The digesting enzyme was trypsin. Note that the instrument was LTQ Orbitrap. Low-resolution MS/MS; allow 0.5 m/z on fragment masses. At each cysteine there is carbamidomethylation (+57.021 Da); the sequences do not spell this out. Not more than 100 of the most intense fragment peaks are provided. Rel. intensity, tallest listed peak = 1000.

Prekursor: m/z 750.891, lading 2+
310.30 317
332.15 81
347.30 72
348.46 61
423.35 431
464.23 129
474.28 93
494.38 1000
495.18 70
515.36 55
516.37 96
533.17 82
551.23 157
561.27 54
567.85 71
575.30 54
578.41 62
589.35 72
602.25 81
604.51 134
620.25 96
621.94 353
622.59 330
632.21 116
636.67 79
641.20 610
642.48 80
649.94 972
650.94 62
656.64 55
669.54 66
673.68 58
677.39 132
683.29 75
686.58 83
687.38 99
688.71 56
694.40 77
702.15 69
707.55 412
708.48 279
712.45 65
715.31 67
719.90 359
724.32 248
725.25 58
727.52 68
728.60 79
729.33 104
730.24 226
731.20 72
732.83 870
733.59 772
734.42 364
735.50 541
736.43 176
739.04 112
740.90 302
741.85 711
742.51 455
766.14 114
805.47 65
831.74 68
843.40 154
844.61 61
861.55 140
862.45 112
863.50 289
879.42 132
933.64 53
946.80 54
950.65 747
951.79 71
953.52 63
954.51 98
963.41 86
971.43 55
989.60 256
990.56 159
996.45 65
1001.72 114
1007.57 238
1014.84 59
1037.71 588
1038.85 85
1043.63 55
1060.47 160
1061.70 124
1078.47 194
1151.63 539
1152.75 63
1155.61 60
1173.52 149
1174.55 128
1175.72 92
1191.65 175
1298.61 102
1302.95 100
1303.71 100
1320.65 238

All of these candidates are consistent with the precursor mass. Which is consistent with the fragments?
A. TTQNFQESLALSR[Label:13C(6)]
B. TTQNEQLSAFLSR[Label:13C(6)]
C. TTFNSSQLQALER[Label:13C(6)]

(C)

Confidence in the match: 99%
Peak identities: 310.30 is y2, 423.35 is y3, 494.38 is y4, 622.59 is y5, 735.50 is y6, 863.50 is y7, 950.65 is y8, 1037.71 is y9, 1151.63 is y10, 1298.61 is y11, 649.94 is y11²⁺, 464.23 is b4, 551.23 is b5, 879.42 is b8, 1007.57 is b9, 1078.47 is b10, 1191.65 is b11, 1320.65 is b12, 604.51 is y5-H2O, 933.64 is y8-NH3, 332.15 is b3-H2O, 533.17 is b5-H2O, 620.25 is b6-H2O, 861.55 is b8-H2O, 989.60 is b9-H2O, 1060.47 is b10-H2O, 1173.52 is b11-H2O, 741.85 is precursor-H2O²⁺, 495.18 is y4 isotope, 736.43 is y6 isotope, 951.79 is y8 isotope, 1038.85 is y9 isotope, 1152.75 is y10 isotope, 1174.55 is b11-H2O isotope